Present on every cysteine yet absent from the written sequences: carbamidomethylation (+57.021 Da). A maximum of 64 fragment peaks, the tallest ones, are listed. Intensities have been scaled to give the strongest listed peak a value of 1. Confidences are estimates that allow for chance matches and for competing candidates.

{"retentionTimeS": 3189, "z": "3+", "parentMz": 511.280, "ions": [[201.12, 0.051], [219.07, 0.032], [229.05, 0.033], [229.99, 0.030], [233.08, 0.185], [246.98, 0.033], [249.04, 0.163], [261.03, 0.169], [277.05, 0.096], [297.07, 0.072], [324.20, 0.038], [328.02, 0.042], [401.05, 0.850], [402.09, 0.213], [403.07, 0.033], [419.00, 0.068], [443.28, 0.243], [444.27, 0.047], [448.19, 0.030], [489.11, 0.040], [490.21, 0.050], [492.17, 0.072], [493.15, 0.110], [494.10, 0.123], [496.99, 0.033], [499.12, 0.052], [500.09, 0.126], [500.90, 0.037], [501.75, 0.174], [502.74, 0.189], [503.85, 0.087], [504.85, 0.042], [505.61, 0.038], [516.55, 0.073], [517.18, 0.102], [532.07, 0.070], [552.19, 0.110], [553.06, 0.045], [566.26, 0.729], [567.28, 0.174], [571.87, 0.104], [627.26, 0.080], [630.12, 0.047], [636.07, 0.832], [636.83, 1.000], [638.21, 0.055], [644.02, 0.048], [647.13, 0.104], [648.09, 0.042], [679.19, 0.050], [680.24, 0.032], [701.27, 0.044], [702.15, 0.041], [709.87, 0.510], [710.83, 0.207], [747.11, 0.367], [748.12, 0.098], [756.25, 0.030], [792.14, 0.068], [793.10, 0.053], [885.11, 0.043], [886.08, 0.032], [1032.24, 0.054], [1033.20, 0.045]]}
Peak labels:
- a2, 233.08
- b2, 261.03
- y3, 401.05
- y3 M+1, 402.09
- b7 2+, 443.28
- y8 2+, 494.10
- y4, 500.09
- y4 M+1, 500.90
- b8 2+, 517.18
- b9 2+, 566.26
- y9 2+, 571.87
- y10 2+, 636.83
- y5, 647.13
- y5 M+1, 648.09
- b11 2+, 679.19
- y11 2+, 709.87
- b6, 756.25
Top hit: IFERPLEFVPER (prob. 99%)
Modifications: none | Elemental formula: C72H110N18O19 | Matched intensity: 52% | Observed mass: 1530.818 Da | Peptide ends: one end was not made by the enzyme

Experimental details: Enzymatic digestion was performed using trypsin. Acquired with CID fragmentation. MS2 resolution: low (0.5 m/z tolerance).